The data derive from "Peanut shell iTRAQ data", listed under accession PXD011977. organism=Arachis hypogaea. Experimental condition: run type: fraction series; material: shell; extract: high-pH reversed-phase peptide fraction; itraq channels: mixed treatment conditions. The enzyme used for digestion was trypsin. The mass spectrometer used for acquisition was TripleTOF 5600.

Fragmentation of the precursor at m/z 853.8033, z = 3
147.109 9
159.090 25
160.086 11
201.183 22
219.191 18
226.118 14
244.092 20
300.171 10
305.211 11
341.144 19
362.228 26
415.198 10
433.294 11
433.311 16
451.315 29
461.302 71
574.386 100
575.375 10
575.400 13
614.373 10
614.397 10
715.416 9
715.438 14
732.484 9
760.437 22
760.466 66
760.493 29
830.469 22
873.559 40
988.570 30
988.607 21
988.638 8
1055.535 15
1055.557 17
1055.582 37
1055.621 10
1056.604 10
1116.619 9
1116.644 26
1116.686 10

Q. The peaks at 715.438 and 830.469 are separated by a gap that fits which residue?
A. The residue mass of aspartate (D) is 115.027, which matches the gap of 115.031.

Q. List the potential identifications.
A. [iTRAQ8plex]-GVIWLDQVSAMPQDTYK[iTRAQ8plex]
How sure: confident

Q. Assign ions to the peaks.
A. 159.090 immonium W; 226.118 int(PQ); 244.092 int(DQ); 300.171 int(IW); 305.211 intact tag; 341.144 int(PQD); 362.228 b1; 415.198 int(WLD); 433.311 a2; 451.315 y1; 461.302 b2; 574.386 b3; 614.373 y2; 715.438 y3; 760.466 b4; 830.469 y4; 873.559 b5; 988.570 b6; 1055.557 y6; 1116.644 b7

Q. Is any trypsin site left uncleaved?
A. None present.

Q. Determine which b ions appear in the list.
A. b1, b2, b3, b4, b5, b6 and b7.

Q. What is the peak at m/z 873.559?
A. mz=873.559; ion=b5; description=the first 5 residues (GVIWL), charge 1+